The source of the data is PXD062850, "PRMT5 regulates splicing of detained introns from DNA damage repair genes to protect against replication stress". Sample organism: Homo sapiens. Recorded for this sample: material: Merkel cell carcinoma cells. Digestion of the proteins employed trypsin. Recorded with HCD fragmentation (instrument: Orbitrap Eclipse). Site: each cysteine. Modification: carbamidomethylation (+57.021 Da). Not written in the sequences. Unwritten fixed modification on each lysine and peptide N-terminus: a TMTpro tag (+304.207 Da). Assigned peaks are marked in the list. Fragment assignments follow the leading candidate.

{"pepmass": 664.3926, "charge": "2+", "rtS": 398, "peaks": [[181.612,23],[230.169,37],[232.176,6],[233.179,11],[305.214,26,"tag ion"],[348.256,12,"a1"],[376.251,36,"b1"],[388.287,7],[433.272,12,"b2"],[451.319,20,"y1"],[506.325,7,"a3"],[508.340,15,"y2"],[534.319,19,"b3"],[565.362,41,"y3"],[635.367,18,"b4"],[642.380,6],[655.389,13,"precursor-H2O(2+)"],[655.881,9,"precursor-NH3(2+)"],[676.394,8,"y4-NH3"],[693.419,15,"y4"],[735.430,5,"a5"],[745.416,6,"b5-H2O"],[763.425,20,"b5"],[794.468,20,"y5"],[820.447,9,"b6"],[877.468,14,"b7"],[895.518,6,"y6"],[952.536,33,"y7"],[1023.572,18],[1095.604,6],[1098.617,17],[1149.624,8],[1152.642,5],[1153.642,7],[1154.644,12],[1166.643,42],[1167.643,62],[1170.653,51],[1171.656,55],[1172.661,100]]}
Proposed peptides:
#1 AGTTQGGK, probability 99%
Modified residues: only the fixed ones; Chemical formula: C44[13C]14H100N12[15N]4O18; Theoretical neutral mass: 1326.7753 Da; Precursor mass error: -3.5 ppm; Share of listed intensity explained: 43%; Cleavages seen: 7 of 7; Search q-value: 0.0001; Organism: Homo sapiens; Neutral mass: 1326.771 Da; Order not shown by the fragments: none